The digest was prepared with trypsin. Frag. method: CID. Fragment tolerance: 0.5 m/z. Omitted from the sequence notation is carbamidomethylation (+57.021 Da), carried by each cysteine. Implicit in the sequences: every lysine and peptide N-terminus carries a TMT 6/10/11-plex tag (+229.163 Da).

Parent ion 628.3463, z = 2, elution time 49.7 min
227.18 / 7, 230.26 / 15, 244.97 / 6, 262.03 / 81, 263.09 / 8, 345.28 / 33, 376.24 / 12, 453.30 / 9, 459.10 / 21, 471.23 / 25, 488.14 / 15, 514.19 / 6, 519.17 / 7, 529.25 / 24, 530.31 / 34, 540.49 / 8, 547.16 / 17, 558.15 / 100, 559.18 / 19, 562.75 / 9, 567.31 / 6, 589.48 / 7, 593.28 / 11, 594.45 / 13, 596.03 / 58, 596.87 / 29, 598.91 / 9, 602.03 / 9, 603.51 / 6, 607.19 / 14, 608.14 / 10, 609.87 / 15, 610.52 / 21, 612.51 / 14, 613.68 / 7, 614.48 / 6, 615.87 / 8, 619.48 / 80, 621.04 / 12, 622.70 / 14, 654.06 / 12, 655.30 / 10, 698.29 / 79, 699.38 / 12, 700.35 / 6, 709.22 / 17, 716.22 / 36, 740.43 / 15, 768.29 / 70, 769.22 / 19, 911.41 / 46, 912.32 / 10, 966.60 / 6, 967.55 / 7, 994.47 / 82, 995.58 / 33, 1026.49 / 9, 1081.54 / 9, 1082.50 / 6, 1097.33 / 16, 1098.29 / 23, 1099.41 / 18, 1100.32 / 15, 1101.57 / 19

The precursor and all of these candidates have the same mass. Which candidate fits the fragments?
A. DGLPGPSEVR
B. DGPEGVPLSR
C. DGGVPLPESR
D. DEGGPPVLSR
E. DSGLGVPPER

Candidate C.

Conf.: confident
Fragment ions: 244.97 is y2-NH3, 262.03 is y2, 345.28 is b1, 459.10 is b3, 488.14 is y4, 558.15 is b4, 559.18 is b4 isotope, 619.48 is precursor-H2O++, 698.29 is y6, 699.38 is y6 isotope, 768.29 is b6, 769.22 is b6 isotope, 911.41 is y9, 912.32 is y9 isotope, 994.47 is b8, 995.58 is b8 isotope, 1081.54 is b9, 1082.50 is b9 isotope